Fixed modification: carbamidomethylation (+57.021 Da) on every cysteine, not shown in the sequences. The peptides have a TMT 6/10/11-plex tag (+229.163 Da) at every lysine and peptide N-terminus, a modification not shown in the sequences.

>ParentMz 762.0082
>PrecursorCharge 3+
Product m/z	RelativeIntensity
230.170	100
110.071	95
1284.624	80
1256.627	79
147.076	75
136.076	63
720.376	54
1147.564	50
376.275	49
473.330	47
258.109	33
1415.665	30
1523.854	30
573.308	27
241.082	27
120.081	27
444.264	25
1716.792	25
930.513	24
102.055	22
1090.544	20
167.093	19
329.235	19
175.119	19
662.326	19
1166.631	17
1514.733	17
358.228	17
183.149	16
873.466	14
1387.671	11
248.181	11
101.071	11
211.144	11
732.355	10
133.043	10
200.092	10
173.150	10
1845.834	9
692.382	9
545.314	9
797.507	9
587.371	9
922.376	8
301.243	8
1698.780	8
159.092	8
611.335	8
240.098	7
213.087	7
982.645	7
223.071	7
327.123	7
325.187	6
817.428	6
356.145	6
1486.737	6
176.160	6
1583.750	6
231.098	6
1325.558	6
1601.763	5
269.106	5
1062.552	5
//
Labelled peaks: 101.071 -> immonium Q, 102.055 -> immonium E, 110.071 -> immonium H, 120.081 -> immonium F, 133.043 -> immonium C(cam), 136.076 -> immonium Y, 147.076 -> y1, 183.149 -> int. PL-CO, 211.144 -> int. PL, 230.170 -> intact tag, 258.109 -> y2-H2O, 269.106 -> int. HM, 301.243 -> a1, 329.235 -> b1, 444.264 -> b2, 545.314 -> a3, 573.308 -> b3, 692.382 -> a4, 720.376 -> b4, 817.428 -> b5, 930.513 -> b6, 1062.552 -> a7, 1090.544 -> b7, 1147.564 -> b8, 1256.627 -> a9, 1284.624 -> b9, 1387.671 -> a10, 1415.665 -> b10, 1486.737 -> a11, 1514.733 -> b11, 1583.750 -> b12-H2O, 1601.763 -> b12, 1698.780 -> b13-H2O, 1716.792 -> b13, 1845.834 -> b14
First choice: VDEFPLCGHMVSDEYEQ
Probability correct: 0.99
Modifications: only the fixed ones | Chemical formula: C96[13C]4H147N22[15N]O34S2 | Calculated mass: 2283.0027 Da | Precursor error: +0.0 ppm | Matched intensity: 71% | Bond coverage: 15 of 16 | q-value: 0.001 | Peptide ends: one end was not made by the enzyme | Residues the ladder does not order: Y15-E16

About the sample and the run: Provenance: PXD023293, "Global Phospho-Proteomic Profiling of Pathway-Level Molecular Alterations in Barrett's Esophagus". The specimen is from Homo sapiens. Conditions of this sample: material: esophageal biopsy; multiplexed: Barrett's esophagus, paired adjacent normal and non-Barrett's control biopsies. Proteins were cut into peptides with trypsin. Tandem mass spectra were obtained on Q Exactive HF-X. These are deconvoluted peaks, so an ion of higher charge, the precursor included, can appear at its 1+ m/z.